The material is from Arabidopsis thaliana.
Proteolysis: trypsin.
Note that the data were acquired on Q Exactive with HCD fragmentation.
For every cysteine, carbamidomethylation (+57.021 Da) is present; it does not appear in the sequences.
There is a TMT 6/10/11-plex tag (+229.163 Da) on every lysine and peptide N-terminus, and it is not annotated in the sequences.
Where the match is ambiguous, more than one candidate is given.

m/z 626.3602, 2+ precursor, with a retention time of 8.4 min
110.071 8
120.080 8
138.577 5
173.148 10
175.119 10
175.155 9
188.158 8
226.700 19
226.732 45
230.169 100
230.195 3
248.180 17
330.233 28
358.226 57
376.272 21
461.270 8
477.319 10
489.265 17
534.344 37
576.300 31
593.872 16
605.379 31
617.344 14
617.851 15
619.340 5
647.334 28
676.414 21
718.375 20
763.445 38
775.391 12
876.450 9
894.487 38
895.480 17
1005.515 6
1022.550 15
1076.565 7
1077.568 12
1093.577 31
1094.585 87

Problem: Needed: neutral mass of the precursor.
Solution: The neutral mass is 1250.706 Da, from (m/z − 1.00728) × 2.

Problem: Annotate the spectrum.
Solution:
m/z 230.169: tag ion
m/z 358.226: b1+
m/z 894.487: y7+
m/z 763.445: y6+
m/z 534.344: y3+
m/z 576.300: b3+
m/z 605.379: y4+
m/z 647.334: b4+
m/z 330.233: a1+
m/z 676.414: y5+
m/z 376.272: y1+
m/z 718.375: b5+
m/z 489.265: b2+
m/z 895.480: y7+ isotope
m/z 617.851: precursor-H2O++ isotope
m/z 617.344: precursor-H2O++
m/z 775.391: b6+
m/z 477.319: y2+
m/z 461.270: a2+
m/z 619.340: a4+

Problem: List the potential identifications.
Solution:
* QMSAAGTK - very strong, 99%

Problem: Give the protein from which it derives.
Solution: 5-methyltetrahydropteroyltriglutamate--homocysteine methyltransferase 1 (MS1, O50008), residues 48 to 55; the same sequence is also encoded elsewhere (other genes: 1).

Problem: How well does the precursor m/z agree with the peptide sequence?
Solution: Calc. m/z 626.3602, error 0.0 ppm.